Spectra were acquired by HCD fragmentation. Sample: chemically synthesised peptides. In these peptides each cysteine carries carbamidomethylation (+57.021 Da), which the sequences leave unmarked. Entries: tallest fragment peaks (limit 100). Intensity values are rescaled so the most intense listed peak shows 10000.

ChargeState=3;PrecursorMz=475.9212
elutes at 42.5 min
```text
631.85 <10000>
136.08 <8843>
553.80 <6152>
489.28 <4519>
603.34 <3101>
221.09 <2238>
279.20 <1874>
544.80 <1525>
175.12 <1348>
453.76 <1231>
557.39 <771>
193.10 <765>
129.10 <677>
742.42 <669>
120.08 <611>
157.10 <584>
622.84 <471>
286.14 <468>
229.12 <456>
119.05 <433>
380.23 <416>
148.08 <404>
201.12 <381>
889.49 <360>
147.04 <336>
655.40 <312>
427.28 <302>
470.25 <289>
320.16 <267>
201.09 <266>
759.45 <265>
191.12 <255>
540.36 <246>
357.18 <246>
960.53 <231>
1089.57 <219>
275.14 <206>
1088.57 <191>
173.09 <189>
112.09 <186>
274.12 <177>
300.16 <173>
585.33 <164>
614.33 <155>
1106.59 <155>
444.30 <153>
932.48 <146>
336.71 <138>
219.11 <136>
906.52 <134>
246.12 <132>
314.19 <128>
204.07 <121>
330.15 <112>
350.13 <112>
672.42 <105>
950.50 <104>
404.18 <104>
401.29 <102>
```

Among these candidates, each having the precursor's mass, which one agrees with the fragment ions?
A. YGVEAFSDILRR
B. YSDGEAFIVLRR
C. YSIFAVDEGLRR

A fits best. Ion matches (b and y): 17 for A, 3 for B and 3 for C.

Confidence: 0.99
Labelled peaks:
  631.85 y11^2
  136.08 immonium Y
  553.80 y9^2
  489.28 y8^2
  603.34 y10^2
  221.09 b2
  279.20 y4^2
  544.80 y9-18^2
  175.12 y1
  453.76 y7^2
  557.39 y4
  193.10 a2
  129.10 int. GV-28
  742.42 y6-17
  120.08 immonium F
  157.10 int. GV
  622.84 y11-18^2
  286.14 int. GVE
  229.12 int. VE
  380.23 y6^2
  201.12 int. VE-28
  889.49 y7-17
  427.28 y3-17
  470.25 prec-17^3
  320.16 b3
  201.09 int. EA
  759.45 y6
  191.12 int. AF-28
  540.36 y4-17
  357.18 int. GVEA
  960.53 y8-17
  1089.57 y9-17
  173.09 int. EA-28
  112.09 immonium R-17
  300.16 int. VEA
  1106.59 y9
  444.30 y3
  336.71 y5^2
  219.11 int. AF
  906.52 y7
  314.19 y2-17
  350.13 int. FSD
  672.42 y5